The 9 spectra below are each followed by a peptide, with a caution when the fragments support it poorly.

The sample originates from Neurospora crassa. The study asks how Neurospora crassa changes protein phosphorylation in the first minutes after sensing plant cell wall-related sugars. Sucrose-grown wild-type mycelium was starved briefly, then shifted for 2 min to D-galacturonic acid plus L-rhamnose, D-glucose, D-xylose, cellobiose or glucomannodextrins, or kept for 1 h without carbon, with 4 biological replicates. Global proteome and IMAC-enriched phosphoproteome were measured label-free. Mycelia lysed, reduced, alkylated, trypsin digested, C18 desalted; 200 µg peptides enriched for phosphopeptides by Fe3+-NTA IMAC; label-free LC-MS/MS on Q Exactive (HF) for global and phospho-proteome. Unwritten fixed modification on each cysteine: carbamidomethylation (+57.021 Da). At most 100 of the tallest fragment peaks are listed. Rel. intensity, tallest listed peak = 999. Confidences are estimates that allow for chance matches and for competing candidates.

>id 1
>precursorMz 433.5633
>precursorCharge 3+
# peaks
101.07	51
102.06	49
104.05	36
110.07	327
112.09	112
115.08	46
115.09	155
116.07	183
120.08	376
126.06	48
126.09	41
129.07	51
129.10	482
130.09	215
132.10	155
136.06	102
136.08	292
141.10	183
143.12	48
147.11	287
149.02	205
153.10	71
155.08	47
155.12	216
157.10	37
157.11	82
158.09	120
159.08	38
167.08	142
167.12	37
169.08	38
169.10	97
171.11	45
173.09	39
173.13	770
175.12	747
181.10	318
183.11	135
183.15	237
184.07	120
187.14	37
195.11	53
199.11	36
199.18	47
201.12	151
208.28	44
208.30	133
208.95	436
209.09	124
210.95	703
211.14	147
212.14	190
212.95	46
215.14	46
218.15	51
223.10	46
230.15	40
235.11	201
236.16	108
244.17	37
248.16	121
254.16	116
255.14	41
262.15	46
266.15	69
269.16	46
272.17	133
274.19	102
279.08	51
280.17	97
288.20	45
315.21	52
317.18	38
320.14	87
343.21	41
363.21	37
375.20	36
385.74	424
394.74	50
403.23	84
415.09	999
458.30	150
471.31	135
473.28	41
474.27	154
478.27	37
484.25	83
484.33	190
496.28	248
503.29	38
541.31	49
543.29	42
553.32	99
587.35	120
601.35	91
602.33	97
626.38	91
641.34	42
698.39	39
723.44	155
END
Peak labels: none made
Candidate: unidentified

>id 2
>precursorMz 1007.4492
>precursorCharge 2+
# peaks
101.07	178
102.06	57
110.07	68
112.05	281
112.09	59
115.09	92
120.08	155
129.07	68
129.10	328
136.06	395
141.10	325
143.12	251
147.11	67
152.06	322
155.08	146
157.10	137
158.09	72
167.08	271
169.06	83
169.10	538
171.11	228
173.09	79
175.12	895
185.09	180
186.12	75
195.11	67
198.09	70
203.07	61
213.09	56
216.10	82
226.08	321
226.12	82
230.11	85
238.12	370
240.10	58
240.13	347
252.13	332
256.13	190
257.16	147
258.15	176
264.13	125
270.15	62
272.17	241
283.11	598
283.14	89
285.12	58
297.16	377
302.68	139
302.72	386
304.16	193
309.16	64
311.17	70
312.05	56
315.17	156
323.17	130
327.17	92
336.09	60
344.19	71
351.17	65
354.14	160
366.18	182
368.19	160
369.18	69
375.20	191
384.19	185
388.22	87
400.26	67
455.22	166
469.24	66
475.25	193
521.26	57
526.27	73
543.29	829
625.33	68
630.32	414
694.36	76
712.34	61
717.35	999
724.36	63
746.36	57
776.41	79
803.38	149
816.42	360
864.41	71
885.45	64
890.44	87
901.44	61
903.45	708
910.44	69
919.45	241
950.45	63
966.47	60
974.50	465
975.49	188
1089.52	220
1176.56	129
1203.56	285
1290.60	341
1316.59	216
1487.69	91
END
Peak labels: none made
Candidate: not identified

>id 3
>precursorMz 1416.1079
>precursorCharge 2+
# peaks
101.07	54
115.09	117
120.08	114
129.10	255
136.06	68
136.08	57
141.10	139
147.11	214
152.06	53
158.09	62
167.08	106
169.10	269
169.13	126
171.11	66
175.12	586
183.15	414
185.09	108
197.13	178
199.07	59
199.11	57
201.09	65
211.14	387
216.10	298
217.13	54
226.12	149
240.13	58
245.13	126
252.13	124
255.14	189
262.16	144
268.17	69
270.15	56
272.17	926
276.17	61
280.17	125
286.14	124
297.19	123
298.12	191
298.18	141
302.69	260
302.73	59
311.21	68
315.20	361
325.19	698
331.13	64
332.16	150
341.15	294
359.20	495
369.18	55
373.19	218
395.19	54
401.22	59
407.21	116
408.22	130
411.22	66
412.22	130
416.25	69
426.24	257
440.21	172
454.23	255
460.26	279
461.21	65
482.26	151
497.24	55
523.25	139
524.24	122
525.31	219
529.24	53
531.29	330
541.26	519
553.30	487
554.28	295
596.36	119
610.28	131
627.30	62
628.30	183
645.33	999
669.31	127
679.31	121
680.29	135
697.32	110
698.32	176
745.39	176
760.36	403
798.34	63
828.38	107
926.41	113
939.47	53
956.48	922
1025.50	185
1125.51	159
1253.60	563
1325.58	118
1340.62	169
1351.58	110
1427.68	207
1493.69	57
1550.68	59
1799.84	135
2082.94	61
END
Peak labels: 175.12 y1, 272.17 y2, 359.20 y3, 531.29 y5, 645.33 y6, 760.36 y7, 956.48 y9, 1351.58 y12, 158.09 y1-17, 255.14 y2-17, 1025.50 y10-98, 1253.60 y12-98, 1340.62 y13-98, 1799.84 y17-98, 298.12 b3-18, 280.17 int(SPL-18), 286.14 int(TSP), 298.18 int(SPL), 325.19 int(PLN), 331.13 int(NTD), 332.16 int(SPF), 373.19 int(PFQ), 412.22 int(SPLN), 426.24 int(PLNT), 497.24 int(PVDNA), 541.26 int(PLNTD), 628.30 int(PLNTDS), 101.07 Q immonium, 120.08 F immonium
Candidate: MSPLNTDSSPFQSSPMS[+79.9663]PVDNATSPR picked at isotope +1
Probability correct: 99%
Also possible: none in contention
Modified residues: phosphorylation on S17
Monoisotopic mass: 2829.1987 Da
Intensity explained: 48%

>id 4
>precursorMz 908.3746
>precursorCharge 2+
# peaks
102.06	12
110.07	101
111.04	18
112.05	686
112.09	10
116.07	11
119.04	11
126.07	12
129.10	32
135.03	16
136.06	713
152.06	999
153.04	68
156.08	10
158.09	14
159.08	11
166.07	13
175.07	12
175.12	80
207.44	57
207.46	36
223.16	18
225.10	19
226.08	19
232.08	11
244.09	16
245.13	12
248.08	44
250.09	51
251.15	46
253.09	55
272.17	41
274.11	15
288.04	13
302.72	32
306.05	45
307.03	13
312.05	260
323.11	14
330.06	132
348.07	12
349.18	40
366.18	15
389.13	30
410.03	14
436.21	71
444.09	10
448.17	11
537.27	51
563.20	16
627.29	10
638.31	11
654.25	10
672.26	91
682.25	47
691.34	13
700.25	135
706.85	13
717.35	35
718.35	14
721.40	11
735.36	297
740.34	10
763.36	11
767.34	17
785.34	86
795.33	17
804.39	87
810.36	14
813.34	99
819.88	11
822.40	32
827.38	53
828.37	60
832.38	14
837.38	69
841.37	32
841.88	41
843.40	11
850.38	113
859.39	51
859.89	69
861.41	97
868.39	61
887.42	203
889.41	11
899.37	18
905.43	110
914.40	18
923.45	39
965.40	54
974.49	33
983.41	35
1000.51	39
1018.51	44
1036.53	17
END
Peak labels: 175.12 y1, 349.18 y3, 436.21 y4, 537.27 y5, 638.31 y6, 735.36 y7, 627.29 y11^2, 175.07 b2, 448.17 b5, 563.20 b6, 700.25 b7, 813.34 b8, 914.40 b9, 158.09 y1-17, 245.13 y2-17, 717.35 y7-18, 718.35 y7-17, 804.39 y8-98, 905.43 y9-98, 1018.51 y10-98, 244.09 b3-18, 682.25 b7-18, 795.33 b8-18, 983.41 b10-98, 672.26 a7, 785.34 a8, 859.39 parent-98^2, 899.37 parent-18^2, 274.11 int(SGE), 366.18 int(DHL), 389.13 int(SGED), 102.06 E immonium, 110.07 H immonium, 112.09 R-17 immonium, 859.89 parent-98^2+i
Candidate: SSSGEDHLTS[+79.9663]PTTSSSR
Probability correct: 85%
Also possible: SSSGEDHLT[+79.9663]SPTTSSSR, probability 10%
Too few site-determining ions to place the modification firmly.
Modified residues: phosphorylation on S10
Monoisotopic mass: 1814.7320 Da
Intensity explained: 28%

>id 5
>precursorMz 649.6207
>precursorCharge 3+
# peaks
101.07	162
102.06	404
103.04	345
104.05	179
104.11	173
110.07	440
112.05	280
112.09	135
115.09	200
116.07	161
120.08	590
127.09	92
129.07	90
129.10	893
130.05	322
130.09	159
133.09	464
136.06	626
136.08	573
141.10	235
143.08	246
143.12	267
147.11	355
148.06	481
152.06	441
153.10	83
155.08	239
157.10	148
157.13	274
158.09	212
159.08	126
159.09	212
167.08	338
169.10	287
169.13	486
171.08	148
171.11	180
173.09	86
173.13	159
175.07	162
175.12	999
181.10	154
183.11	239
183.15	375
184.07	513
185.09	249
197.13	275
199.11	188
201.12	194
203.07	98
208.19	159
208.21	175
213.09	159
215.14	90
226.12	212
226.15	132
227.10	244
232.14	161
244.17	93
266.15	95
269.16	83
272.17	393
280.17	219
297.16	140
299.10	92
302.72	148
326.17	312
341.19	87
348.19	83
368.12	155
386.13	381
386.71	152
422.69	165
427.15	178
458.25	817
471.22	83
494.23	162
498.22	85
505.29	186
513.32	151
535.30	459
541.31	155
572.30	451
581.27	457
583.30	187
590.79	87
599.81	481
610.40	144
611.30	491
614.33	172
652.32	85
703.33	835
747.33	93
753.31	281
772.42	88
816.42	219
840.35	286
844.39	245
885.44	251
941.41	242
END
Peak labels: none made
Candidate: no peptide assigned

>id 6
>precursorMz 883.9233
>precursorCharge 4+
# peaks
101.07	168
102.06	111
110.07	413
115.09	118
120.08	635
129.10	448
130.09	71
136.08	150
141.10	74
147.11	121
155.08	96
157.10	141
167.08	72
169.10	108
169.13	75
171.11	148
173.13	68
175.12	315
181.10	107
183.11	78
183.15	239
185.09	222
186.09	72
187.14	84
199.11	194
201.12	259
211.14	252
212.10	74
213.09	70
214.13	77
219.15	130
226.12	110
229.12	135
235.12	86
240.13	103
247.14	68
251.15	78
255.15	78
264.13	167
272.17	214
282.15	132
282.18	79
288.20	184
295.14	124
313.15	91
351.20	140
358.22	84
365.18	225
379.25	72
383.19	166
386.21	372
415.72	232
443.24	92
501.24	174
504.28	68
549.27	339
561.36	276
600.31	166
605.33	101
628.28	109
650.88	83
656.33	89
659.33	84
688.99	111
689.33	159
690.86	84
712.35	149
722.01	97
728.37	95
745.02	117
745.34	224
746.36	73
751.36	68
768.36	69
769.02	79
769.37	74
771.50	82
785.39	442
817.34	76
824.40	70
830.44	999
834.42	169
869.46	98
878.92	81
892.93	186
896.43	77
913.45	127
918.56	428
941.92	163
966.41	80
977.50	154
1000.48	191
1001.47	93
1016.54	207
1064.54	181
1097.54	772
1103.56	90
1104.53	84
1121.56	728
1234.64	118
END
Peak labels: none made
Candidate: none found

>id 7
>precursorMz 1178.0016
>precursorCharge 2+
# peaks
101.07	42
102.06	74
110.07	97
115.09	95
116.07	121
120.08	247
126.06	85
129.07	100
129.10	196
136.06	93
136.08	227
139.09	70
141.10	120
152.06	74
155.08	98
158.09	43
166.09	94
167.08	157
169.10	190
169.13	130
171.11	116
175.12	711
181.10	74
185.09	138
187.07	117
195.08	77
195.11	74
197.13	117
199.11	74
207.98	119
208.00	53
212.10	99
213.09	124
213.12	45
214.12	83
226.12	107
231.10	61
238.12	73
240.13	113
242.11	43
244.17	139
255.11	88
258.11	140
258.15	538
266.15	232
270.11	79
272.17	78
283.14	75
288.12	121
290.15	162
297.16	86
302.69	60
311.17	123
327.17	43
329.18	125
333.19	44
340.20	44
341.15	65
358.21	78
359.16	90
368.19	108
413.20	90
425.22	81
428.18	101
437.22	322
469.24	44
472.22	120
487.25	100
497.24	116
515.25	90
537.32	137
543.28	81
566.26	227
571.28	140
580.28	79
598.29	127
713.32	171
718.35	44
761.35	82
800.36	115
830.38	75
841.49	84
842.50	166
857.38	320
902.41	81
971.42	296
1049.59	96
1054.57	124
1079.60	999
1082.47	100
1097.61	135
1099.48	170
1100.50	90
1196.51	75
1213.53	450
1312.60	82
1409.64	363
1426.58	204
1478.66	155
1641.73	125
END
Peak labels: 175.12 y1, 290.15 y2, 437.22 y3, 566.26 y4, 713.32 y5, 800.36 y6, 857.38 y7, 971.42 y8, 1099.48 y9, 1213.53 y10, 1312.60 y11, 1409.64 y12, 258.15 b3, 329.18 b4, 515.25 b6, 158.09 y1-17, 1082.47 y9-17, 1196.51 y10-17, 1478.66 y13-98, 1641.73 y14-98, 240.13 b3-18, 311.17 b4-18, 368.19 b5-18, 497.24 b6-18, 598.29 b7-18, 761.35 b8-18, 487.25 a6, 129.07 int(AG), 169.13 int(PV-28), 171.11 int(GL), 187.07 int(GE), 197.13 int(PV), 213.09 int(ET-18), 214.12 int(VN), 231.10 int(ET), 258.11 int(AGE), 270.11 int(GET-18), 288.12 int(GET), 359.16 int(AGET), 101.07 Q immonium, 102.06 E immonium, 120.08 F immonium, 136.08 Y immonium, 1100.50 y9+i
Candidate: SGLAGETYS[+79.9663]PVNQNGSFEFDR
Probability correct: 98%
Also possible: none in contention
Modified residues: phosphorylation on S9
Monoisotopic mass: 2353.9852 Da
Intensity explained: 54%

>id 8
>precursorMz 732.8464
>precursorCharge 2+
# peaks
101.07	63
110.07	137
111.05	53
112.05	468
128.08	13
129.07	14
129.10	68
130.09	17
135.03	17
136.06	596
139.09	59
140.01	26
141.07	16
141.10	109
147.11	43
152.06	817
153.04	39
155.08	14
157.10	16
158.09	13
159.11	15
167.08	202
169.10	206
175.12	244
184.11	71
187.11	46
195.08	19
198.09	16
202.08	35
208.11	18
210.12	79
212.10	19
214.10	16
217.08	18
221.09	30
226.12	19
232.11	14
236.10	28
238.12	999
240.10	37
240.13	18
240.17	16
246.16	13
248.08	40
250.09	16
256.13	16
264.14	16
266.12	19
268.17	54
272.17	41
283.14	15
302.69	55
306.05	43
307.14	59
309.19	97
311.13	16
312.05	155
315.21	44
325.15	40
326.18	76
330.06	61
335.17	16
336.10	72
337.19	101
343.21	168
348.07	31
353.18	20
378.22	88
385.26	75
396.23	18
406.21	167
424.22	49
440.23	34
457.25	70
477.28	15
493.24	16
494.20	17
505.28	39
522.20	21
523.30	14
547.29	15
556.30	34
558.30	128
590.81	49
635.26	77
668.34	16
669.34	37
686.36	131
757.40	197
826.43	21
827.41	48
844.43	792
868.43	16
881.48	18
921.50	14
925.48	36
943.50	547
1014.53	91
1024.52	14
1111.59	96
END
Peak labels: 175.12 y1, 246.16 y2, 343.21 y3, 457.25 y4, 558.30 y5, 686.36 y6, 757.40 y7, 844.43 y8, 943.50 y9, 1014.53 y10, 1111.59 y11, 556.30 y11^2, 187.11 b2, 522.20 b5, 158.09 y1-17, 326.18 y3-17, 440.23 y4-17, 668.34 y6-18, 827.41 y8-17, 925.48 y9-18, 590.81 y12-98^2, 169.10 b2-18, 256.13 b3-98, 336.10 b3-18, 353.18 b4-98, 424.22 b5-98, 159.11 a2, 494.20 a5, 268.17 int(PAV), 283.14 int(NPA), 101.07 Q immonium
Candidate: VSS[+79.9663]PAVSAQTNPAR
Probability correct: 98%
Also possible: none in contention
Modified residues: phosphorylation on S3
Monoisotopic mass: 1463.6770 Da
Intensity explained: 37%

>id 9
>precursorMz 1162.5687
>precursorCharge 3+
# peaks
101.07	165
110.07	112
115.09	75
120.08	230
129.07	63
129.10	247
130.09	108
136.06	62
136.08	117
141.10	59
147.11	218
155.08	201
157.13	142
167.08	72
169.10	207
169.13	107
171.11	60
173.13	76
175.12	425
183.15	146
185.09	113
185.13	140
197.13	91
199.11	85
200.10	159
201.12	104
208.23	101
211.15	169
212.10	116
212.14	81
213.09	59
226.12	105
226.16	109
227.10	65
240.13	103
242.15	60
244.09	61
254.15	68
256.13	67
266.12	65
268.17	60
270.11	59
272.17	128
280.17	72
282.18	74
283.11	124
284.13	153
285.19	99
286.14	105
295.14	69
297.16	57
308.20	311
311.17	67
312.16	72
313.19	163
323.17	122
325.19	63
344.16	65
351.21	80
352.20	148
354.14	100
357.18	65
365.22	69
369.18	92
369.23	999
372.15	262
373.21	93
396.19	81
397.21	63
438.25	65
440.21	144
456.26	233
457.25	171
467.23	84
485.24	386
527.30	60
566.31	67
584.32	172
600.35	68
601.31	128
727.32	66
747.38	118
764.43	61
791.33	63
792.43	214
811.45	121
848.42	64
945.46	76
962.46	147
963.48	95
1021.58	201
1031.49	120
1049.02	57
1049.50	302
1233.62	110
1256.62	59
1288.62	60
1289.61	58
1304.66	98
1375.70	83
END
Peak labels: none made
Candidate: no peptide assigned